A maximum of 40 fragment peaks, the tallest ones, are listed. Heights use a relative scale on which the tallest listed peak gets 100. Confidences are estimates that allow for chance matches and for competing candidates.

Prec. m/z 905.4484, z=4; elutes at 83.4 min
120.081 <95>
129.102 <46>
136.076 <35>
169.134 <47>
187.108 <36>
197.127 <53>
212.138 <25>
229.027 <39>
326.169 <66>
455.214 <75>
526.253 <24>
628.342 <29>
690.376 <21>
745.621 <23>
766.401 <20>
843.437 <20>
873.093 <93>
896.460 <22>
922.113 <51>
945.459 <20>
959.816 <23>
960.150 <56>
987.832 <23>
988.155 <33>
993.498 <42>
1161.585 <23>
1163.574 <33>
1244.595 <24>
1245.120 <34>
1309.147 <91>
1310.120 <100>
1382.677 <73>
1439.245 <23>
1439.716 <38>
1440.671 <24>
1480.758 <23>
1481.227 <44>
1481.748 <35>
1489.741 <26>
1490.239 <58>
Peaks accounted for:
187.108	y(2) +AP
843.437	b(15)++
1309.147	b(23)++
873.093	b(23)+++
1382.677	b(24)++ +F
922.113	b(24)+++
959.816	b(25)+++ +L
1489.741	b(26)++ +T
993.498	b(26)+++
526.253	y(5)-H2O
1480.758	b(26)-H2O++
1481.227	b(26)-NH3++
169.134	int PV-CO
197.127	int PV
455.214	int PVEE
120.081	imm(F)
136.076	imm(Y)
960.150	b(25)+++ isotope
1490.239	b(26)++ isotope
ID: KGVKIDKTDYMVGSYGPRAEEYEFLTPVEEAP (60%)
Neutral mass: 3617.764 Da

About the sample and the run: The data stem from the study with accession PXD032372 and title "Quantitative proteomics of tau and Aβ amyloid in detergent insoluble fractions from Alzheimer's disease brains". Source species: Homo sapiens. Sample conditions: material: frontal cortex; clinical group: Alzheimer's disease. Peptides were produced with Lys-N as the protease. Spectra were acquired by HCD fragmentation; the instrument was Orbitrap Eclipse.